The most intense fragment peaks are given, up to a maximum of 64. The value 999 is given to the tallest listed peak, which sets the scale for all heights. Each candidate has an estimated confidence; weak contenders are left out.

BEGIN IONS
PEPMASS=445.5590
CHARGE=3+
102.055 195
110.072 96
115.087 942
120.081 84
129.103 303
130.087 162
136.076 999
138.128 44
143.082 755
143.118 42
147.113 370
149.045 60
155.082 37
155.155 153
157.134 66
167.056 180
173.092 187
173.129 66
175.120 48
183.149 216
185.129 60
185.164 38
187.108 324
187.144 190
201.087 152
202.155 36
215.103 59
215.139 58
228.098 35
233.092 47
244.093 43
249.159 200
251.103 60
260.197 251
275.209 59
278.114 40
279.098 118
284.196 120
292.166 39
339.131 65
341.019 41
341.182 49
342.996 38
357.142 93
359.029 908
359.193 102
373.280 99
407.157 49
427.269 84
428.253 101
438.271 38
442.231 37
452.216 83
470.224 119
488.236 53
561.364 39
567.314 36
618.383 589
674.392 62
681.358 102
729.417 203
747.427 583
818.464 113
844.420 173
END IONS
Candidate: LYDVYNEYKK (prob. 0.99)
Chemical formula: C63H91N13O19 | Theoretical neutral mass: 1333.6554 Da | Bond coverage: 6 of 9 | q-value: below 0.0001 | Taxon: Bacillus subtilis | Observed mass: 1333.655 Da | Residues the ladder does not order: L1-V4
Assignments:
136.076 imm(Y)
147.113 y1+
129.103 y1-H2O+
249.159 a2+
102.055 imm(E)
844.420 y6+
130.087 y1-NH3+
681.358 y5+
275.209 y2+
341.182 y5++
407.157 internal YNE
438.271 y3+
567.314 y4+

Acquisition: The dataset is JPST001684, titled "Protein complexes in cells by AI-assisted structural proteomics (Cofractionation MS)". Sample organism: Bacillus subtilis subsp. subtilis str. 168. Experimental condition: strain: 168. The enzyme used for digestion was trypsin. Acquisition instrument: Q Exactive.